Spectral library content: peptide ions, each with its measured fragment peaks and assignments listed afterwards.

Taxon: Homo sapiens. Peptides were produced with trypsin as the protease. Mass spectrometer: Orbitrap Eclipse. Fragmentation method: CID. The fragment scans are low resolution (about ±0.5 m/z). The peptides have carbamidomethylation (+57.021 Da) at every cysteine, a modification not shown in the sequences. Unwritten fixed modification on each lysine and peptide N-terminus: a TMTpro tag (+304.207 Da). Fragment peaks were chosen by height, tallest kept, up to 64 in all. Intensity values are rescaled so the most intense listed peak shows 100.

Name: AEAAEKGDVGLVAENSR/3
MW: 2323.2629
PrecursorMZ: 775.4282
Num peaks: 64
259.1 3
370.2 3
376.3 9 y(3)
388.3 3
451.3 3
488.1 3
499.2 3
505.3 12 y(4) or b(2)
576.4 14 y(5) or b(3)
604.9 13 b(6)(2+)
628.4 4
633.4 5 b(7)(2+)
642.2 3
645.6 13
646.5 4
647.5 7 b(4)
675.5 4 y(6)
691.0 65 b(8)(2+)
722.0 3
725.4 3
726.3 3
727.9 3
728.9 3
734.5 3
735.6 4
739.7 7
740.6 8 b(9)(2+)
747.3 3
748.6 7
753.5 10
757.6 17
758.7 5
760.3 3
766.5 3
825.7 8 b(11)(2+)
845.7 13 y(8)
875.3 17 y(14)(2+) or b(12)(2+)
910.6 15 y(15)(2+) or b(13)(2+)
911.4 4
944.7 55 y(9)
945.6 8 y(9) 13C
966.4 5
975.2 16 b(14)(2+) or y(16)(2+)
1010.7 9
1046.8 11
1047.6 3
1048.3 11
1073.8 12
1075.1 4
1076.0 11 b(16)(2+)
1076.8 12
1082.5 81
1083.5 46
1084.5 68
1085.4 100
1086.3 5
1098.8 4
1099.8 5
1116.9 8 y(11)
1219.9 3
1220.9 3
1223.9 6
1395.0 3
1594.3 3
Chance of being right: 99%

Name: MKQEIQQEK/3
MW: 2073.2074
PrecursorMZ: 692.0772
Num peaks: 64
388.5 5
451.4 29 y(1)
452.4 8 y(1) 13C
491.2 9
547.6 8
562.8 9
563.5 24 b(4)(2+) or y(2)-NH3
580.5 17 y(2)
584.4 8
589.2 10
606.0 6
620.0 44 b(5)(2+)
620.8 12
621.5 9
638.7 10
641.5 17
661.0 8
662.1 9
663.5 29
664.6 11
667.6 10
669.9 38
670.7 62
674.2 17
675.3 8
676.1 7
678.0 16
683.2 65
684.1 10
706.3 16
708.5 9 y(3)
734.7 8
748.2 12 b(7)(2+)
775.6 6
776.6 14
812.6 23 b(8)(2+)
819.7 14
836.7 14 y(4)
877.9 7
885.8 6
921.8 10
923.4 15
927.9 6
931.7 15
932.7 8
948.3 9
949.5 15 y(5)
950.4 17
951.3 13
952.2 7
957.4 100
958.4 48
959.5 74
960.5 100
973.7 7
1153.8 8
1206.9 6 y(7)
1221.9 14
1222.9 28
1223.9 9
1225.9 16
1227.0 17
1228.0 13
1229.0 16
Chance of being right: 99%

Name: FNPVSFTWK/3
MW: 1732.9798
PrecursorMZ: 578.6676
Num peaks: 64
214.2 3
318.2 3
319.1 2
332.2 7
336.2 2
367.9 6
381.7 9 b(4)(2+)
407.8 2
416.5 2
425.3 6
434.3 5
443.3 3
450.4 5
451.4 98 y(1)
452.3 7
460.5 10
477.9 7
479.3 3
486.7 7
487.7 3
489.9 27 b(6)-H2O(2+)
498.9 4 b(6)(2+)
508.4 5
535.4 5
538.4 4 a(2)
540.4 21 b(7)-H2O(2+)
541.8 3
548.4 3
549.3 72 b(7)(2+)
550.1 3
559.5 3
560.3 2
564.6 3
565.5 2
566.5 16 b(2)
567.1 4
619.7 5
628.6 4
633.4 100
634.0 9
636.5 2
637.5 76 y(2)
638.6 4 y(2) 13C
642.4 8
647.8 2
651.4 3
652.7 3
695.4 3
704.3 3
738.6 12 y(3)
749.6 3
752.0 12
759.7 2
761.1 4
762.5 14 b(4)
789.9 2
831.6 5 b(5)-H2O
849.6 9 b(5)
954.6 8
972.7 5 y(5)
996.6 4 b(6)
1079.8 6
1080.7 2
1097.7 4 b(7)
Chance of being right: 99%

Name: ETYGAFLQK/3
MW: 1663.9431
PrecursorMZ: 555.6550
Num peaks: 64
242.2 3
281.4 9
290.3 11 y(2)(2+)
312.2 4
330.0 2
338.3 2
346.8 11 y(3)(2+)
383.3 15
386.4 3
388.3 10
401.2 20
412.0 2
413.9 8 b(5)(2+)
420.4 8 y(4)(2+)
433.6 2
434.4 2
436.4 4
442.4 40
450.5 5
451.4 100 y(1)
452.4 3 y(1) 13C
453.2 2
473.3 2
482.9 2
486.6 4
487.4 68 b(6)(2+)
508.3 3
512.1 3
516.0 25
517.4 2 b(2)-H2O
518.6 3
535.2 3
536.2 2
543.9 69 b(7)(2+)
547.1 5
561.5 2 y(2)-H2O
562.4 5 y(2)-NH3
578.7 5
579.5 68 y(2)
580.5 7 y(2) 13C
598.9 7
608.0 40 b(8)(2+)
611.4 3
615.3 14
617.4 2
623.3 2
624.1 5
633.0 40
635.4 12
667.5 5
668.6 3
675.6 3 y(3)-NH3
692.6 8 y(3)
698.6 2 b(3)
755.7 5 b(4)
764.5 16
765.6 2
782.4 3
814.6 2
826.6 32 b(5)
827.6 2 b(5) 13C
973.7 35 b(6)
974.7 3 b(6) 13C
1086.7 6 b(7)
Chance of being right: 99%